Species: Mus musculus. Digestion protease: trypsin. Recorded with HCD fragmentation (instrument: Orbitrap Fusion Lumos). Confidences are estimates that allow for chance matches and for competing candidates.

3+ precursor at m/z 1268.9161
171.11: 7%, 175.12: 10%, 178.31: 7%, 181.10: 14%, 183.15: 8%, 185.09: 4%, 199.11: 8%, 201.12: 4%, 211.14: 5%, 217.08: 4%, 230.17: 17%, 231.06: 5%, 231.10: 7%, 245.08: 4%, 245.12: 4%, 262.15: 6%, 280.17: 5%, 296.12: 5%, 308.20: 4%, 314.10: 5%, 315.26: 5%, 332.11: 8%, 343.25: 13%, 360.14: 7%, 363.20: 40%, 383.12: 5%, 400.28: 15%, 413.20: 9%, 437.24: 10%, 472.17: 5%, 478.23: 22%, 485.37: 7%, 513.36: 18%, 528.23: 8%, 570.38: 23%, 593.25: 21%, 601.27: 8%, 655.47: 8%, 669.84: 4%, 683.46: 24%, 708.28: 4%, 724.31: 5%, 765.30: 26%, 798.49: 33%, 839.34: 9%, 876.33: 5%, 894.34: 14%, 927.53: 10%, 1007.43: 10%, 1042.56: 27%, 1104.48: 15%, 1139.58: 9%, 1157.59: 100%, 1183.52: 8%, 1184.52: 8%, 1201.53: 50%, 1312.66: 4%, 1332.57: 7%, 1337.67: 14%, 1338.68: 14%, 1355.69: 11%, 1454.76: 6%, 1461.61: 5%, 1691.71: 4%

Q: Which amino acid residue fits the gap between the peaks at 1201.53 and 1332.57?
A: Spacing 131.04 -> methionine (M), residue mass 131.04.

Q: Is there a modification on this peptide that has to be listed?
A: Yes, as follows: a TMT 6/10/11-plex tag on the N-terminus.

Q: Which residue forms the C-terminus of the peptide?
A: Arginine, R.

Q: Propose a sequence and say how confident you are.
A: {"(tmt)-LGLGIDEDDPTVDDTSAAVTEEMPPLEGDDDTSR": "99%"}

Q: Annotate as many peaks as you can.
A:
int(GL): 171.11
y1: 175.12
int(PT-H2O): 181.10
int(PL-CO): 183.15
int(PT): 199.11
int(TV): 201.12
int(PL): 211.14
int(DT): 217.08
intact tag: 230.17
int(DD): 231.06
int(TE): 231.10
int(DE): 245.08
y2-NH3: 245.12
y2: 262.15
int(PPL): 308.20
int(DDT-H2O): 314.10
a1: 315.26
int(DDT): 332.11
b1: 343.25
int(TEE): 360.14
y3: 363.20
b2: 400.28
int(DPTV): 413.20
int(PPLE): 437.24
y4: 478.23
a3: 485.37
b3: 513.36
int(PTVDD): 528.23
b4: 570.38
y5: 593.25
y11 2+: 601.27
a5: 655.47
b5: 683.46
y6: 708.28
y7: 765.30
b6: 798.49
y8-H2O: 876.33
y8: 894.34
b7: 927.53
y9: 1007.43
b8: 1042.56
y10: 1104.48
b9-H2O: 1139.58
b9: 1157.59
y11-H2O: 1183.52
y11-H2O M+1: 1184.52
y11: 1201.53
y12: 1332.57
b11-H2O: 1337.67
b11-H2O M+1: 1338.68
b11: 1355.69
b12: 1454.76
y13: 1461.61
y15: 1691.71

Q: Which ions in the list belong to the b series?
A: b1, b2, b3, b4, b5, b6, b7, b8, b9, b11 and b12.